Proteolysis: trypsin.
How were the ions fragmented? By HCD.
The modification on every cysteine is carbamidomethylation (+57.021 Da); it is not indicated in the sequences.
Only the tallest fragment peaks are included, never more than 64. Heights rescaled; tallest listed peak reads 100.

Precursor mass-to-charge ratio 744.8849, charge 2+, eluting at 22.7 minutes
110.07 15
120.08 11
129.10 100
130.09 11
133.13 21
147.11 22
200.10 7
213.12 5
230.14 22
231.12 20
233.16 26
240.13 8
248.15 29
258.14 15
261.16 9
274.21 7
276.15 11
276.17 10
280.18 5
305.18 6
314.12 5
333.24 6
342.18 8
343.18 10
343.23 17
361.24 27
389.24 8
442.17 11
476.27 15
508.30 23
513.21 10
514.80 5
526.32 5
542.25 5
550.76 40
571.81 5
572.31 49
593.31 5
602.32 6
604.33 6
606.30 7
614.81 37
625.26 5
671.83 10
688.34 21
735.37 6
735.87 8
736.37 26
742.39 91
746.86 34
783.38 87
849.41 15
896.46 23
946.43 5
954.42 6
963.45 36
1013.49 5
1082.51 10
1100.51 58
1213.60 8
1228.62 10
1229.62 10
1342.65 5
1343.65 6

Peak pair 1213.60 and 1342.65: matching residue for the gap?
A residue mass of 129.04, that of glutamate (E), matches the observed gap of 129.05.

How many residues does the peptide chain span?
Residue count: 12.

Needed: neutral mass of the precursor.
1487.755 Da, i.e. (m/z − 1.00728) × 2.

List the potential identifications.
IFKHNNMQSLEK
Estimated confidence: 99%

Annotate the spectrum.
110.07 immonium H
120.08 immonium F
129.10 y(1)-H2O+
130.09 y(1)-NH3+
147.11 y(1)+
233.16 a(2)+
258.14 y(2)-H2O+
261.16 b(2)+
276.15 y(2)+
276.17 FK internal
389.24 y(3)+
476.27 y(4)+
508.30 b(4)-H2O+
526.32 b(4)+
542.25 b(9)-NH3++
550.76 b(9)++
604.33 y(5)+
606.30 y(10)-NH3++
614.81 y(10)++
671.83 b(11)++
688.34 y(11)++
735.37 y(6)+
735.87 precursor-H2O++
736.37 precursor-NH3++
849.41 y(7)+
946.43 y(8)-NH3+
963.45 y(8)+
1013.49 b(8)+
1082.51 b(9)-H2O+
1100.51 b(9)+
1213.60 b(10)+
1228.62 y(10)+
1229.62 y(10)+ isotope
1342.65 b(11)+
1343.65 b(11)+ isotope

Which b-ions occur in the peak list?
b2, b4, b8, b9, b10 and b11.

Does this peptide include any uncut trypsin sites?
Total missed: 1 (after K3).

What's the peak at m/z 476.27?
The peak at m/z 476.27 is the ion y(4)+, which here means the last 4 residues (SLEK), charge 1+.

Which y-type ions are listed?
y1, y2, y3, y4, y5, y6, y7, y8, y10 and y11.